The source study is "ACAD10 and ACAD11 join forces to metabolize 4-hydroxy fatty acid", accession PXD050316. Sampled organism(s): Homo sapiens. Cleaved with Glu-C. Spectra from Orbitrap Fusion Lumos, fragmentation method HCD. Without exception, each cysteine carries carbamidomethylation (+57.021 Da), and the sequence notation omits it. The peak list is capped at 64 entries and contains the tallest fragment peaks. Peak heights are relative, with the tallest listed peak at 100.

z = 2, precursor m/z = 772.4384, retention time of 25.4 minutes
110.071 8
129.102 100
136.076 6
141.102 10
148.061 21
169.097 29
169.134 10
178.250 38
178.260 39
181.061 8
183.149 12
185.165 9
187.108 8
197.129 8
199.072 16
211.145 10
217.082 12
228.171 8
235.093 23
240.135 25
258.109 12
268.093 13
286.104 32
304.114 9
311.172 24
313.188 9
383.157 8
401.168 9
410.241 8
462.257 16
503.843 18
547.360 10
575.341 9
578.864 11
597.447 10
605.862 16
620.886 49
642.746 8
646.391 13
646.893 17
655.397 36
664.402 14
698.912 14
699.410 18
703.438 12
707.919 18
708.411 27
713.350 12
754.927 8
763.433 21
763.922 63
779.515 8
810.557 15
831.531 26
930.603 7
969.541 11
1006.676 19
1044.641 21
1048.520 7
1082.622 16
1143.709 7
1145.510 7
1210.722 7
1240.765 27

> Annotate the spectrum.
763.922 -> parent-NH3(2+), 620.886 -> y11(2+), 655.397 -> b12(2+), 286.104 -> b3-H2O, 169.097 -> internal-VS-H2O, 1240.765 -> y11, 831.531 -> y7, 311.172 -> internal-PVN, 235.093 -> y2, 763.433 -> parent-H2O(2+), 1044.641 -> y9, 148.061 -> y1, 707.919 -> y13(2+), 699.410 -> y13-NH3(2+), 646.893 -> b12-H2O(2+) isotope, 1082.622 -> b10, 605.862 -> b11(2+), 199.072 -> b2-H2O, 462.257 -> y4, 698.912 -> b13(2+), 664.402 -> y12(2+), 646.391 -> b12-H2O(2+), 713.350 -> b7, 217.082 -> b2, 703.438 -> y6, 969.541 -> b9, 169.134 -> internal-PV-CO, 313.188 -> internal-VNV, 401.168 -> b4, 304.114 -> b3, 575.341 -> y5, 197.129 -> internal-PV, 383.157 -> b4-H2O, 228.171 -> internal-VK, 410.241 -> internal-PVNV, 187.108 -> internal-VS, 1143.709 -> y10, 930.603 -> y8, 1210.722 -> b11

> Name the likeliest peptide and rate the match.
(ac)-SSSPVNVKKLKVSE (confident, 99%)